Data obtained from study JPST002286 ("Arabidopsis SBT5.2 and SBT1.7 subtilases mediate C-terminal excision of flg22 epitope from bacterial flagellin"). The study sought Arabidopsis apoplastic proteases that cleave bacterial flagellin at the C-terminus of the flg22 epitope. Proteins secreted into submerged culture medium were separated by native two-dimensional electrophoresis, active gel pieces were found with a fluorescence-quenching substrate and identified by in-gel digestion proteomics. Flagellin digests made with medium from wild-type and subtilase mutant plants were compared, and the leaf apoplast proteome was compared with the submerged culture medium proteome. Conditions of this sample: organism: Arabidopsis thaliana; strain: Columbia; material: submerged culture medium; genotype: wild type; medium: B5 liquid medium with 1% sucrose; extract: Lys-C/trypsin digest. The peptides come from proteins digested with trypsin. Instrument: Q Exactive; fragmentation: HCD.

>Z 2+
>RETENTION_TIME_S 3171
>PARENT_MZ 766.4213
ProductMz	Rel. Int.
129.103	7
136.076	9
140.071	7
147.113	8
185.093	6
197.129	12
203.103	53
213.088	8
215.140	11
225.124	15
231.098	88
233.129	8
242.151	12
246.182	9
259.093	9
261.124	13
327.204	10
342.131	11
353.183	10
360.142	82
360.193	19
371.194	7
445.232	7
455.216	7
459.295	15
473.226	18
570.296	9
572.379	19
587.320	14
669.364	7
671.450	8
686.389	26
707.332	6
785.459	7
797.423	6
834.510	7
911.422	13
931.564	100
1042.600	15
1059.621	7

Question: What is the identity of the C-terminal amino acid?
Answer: Lysine (K)

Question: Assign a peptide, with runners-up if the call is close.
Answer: TEELQPYVLNVVK
Probability: 0.99

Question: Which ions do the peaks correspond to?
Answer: 147.113 y1+, 246.182 y2+, 459.295 y4+, 572.379 y5+, 671.450 y6+, 834.510 y7+, 931.564 y8+, 1059.621 y9+, 231.098 b2+, 360.142 b3+, 473.226 b4+, 129.103 y1-H2O+, 1042.600 y9-NH3+, 213.088 b2-H2O+, 342.131 b3-H2O+, 455.216 b4-H2O+, 203.103 a2+, 445.232 a4+, 233.129 int. PY-CO, 242.151 int. LQ, 259.093 int. EE, 261.124 int. PY, 327.204 int. VLN, 353.183 int. ELQ-H2O, 360.193 int. PYV, 371.194 int. ELQ, 587.320 int. PYVLN, 686.389 int. PYVLNV, 136.076 imm. Y

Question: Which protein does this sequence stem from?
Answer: Aspartate aminotransferase, chloroplastic (ASP5, P46248, Arabidopsis thaliana), residues 89 to 101 (shared; other genes: 4).

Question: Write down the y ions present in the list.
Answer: y1, y2, y4, y5, y6, y7, y8 and y9.

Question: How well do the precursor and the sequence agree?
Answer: Calculated m/z 766.4220 implies an error of -0.9 ppm.

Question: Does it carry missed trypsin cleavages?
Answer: No, none.